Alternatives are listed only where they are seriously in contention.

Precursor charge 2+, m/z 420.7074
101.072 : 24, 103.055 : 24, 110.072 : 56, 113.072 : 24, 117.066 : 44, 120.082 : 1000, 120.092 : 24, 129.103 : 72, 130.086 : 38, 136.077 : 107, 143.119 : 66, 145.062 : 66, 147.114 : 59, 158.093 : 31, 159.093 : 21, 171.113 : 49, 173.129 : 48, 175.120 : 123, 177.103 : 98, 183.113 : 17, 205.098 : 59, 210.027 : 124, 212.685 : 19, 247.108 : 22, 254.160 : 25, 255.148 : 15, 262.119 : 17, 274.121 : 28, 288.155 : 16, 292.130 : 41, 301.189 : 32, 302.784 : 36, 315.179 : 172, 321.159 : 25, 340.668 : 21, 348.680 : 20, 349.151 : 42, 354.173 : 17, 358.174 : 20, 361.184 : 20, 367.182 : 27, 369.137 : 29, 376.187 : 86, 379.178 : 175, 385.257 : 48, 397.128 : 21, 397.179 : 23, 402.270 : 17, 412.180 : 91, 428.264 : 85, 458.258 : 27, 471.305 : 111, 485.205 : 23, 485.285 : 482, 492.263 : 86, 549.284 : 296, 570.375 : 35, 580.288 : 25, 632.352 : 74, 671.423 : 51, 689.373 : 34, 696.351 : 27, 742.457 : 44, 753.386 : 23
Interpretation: SGFGIGM[+15.9949]R
Certainty: 99%
Chemical formula: C35H57N11O11S
Monoisotopic mass: 839.3960 Da
Precursor error: +5.1 ppm
Intensity explained: 67%
Bond coverage: 5 of 7
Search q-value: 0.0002
Assigned peaks:
m/z 117.066: a2
m/z 120.082: imm. F
m/z 143.119: internal GI-CO
m/z 145.062: b2
m/z 158.093: y1-NH3
m/z 171.113: internal GI
m/z 175.120: y1
m/z 177.103: internal GF-CO
m/z 205.098: internal GF
m/z 262.119: internal GFG
m/z 274.121: b3-H2O
m/z 292.130: b3
m/z 315.179: y3-CH4SO
m/z 321.159: a4
m/z 348.680: y6++
m/z 349.151: b4
m/z 379.178: y3
m/z 428.264: y4-CH4SO
m/z 485.285: y5-CH4SO
m/z 492.263: y4
m/z 549.284: y5
m/z 632.352: y6-CH4SO
m/z 689.373: y7-CH4SO
m/z 696.351: y6

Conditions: The study's record names Mus musculus and Rattus norvegicus. Multi-epitope affinity purifications with many antibodies against synaptic proteins, using solubilized mouse brain membranes, were analysed by label-free MS to map trans-synaptic protein networks; IgG and target-knockout APs serve as negative controls. Knockdown of the tetraspanin T178B in cultured neurons tested its role in the Neurexin-T178-PTPR core module. Proteins were cut into peptides with trypsin. Precursors were fragmented using HCD.